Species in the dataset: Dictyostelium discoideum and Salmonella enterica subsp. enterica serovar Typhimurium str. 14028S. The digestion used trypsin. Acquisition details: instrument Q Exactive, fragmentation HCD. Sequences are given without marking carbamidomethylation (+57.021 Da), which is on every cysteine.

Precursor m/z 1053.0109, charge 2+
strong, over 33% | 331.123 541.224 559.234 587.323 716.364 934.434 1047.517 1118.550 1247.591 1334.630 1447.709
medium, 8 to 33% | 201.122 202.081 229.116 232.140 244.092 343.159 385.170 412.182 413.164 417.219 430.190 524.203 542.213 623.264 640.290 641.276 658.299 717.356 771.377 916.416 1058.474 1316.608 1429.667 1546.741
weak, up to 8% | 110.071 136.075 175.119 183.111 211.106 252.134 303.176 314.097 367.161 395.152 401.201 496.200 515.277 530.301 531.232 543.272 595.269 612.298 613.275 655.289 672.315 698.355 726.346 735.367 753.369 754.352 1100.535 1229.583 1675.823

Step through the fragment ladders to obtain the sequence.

Precursor neutral mass is 2104.007 Da (m/z 1053.0109, charge state 2+).

y series, reading in from the C-terminus, initial value water plus a proton (19.018):
y1 175.119: +156.101 = R
y2 232.140: +57.021 = G
y3 303.176: +71.036 = A
y4 417.219: +114.043 = N
y5 530.301: +113.082 = L/I
y6 587.323: +57.022 = G
y7 716.364: +129.041 = E
y ion 934.434: +218.070 = perhaps A + M(+15.99), or M + S (order unknown)
y ion 1047.517: +113.083 = L/I
y ion 1118.550: +71.033 = A
y ion 1247.591: +129.041 = E
y ion 1334.630: +87.039 = S
y ion 1447.709: +113.079 = L/I
y ion 1675.823: +228.114 = perhaps D + L/I, or E + V (order unknown)
End of the y ladder to MH+: 429.19 = a gap that this step does not resolve

Stepping through the b ions from the N-terminus, beginning from a proton (1.007):
b2 229.116: +228.109 = perhaps D + L/I, or E + V, or M + P (order unknown)
b4 430.190: +201.074 = perhaps N + S (order unknown)
b5 559.234: +129.044 = E
b6 658.299: +99.065 = V
b7 771.377: +113.078 = L/I

Together the steps give <gap 228.109><gap 201.074>EVLSEAL<gap 218.070>EGLNAGR, with each open stretch written as its mass. Mass does not tell L from I, so L stands for either.

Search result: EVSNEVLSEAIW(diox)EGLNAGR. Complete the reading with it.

EV accounts for the 228.109 gap (calc. 228.111).
SN accounts for the 201.074 gap (calc. 201.075).
W(diox) accounts for the 218.070 gap (calc. 218.069).
Calculated mass 2104.007 Da; observed 2104.007 Da.

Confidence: 90%
What each peak is: 175.12 = y1; 201.12 = a2; 202.08 = int(SN); 211.11 = b2-H2O; 229.12 = b2; 232.14 = y2; 244.09 = int(NE); 303.18 = y3; 331.12 = int(SNE); 343.16 = int(NEV); 401.20 = int(LSEA); 412.18 = b4-H2O; 413.16 = b4-NH3; 417.22 = y4; 430.19 = b4; 530.30 = y5; 541.22 = b5-H2O; 542.21 = b5-NH3; 559.23 = b5; 587.32 = y6; 640.29 = b6-H2O; 641.28 = b6-NH3; 658.30 = b6; 698.36 = y7-H2O; 716.36 = y7; 753.37 = b7-H2O; 754.35 = b7-NH3; 771.38 = b7; 916.42 = y8-H2O; 934.43 = y8; 1047.52 = y9; 1100.54 = y10-H2O; 1118.55 = y10; 1229.58 = y11-H2O; 1247.59 = y11; 1316.61 = y12-H2O; 1334.63 = y12; 1447.71 = y13; 1675.82 = y15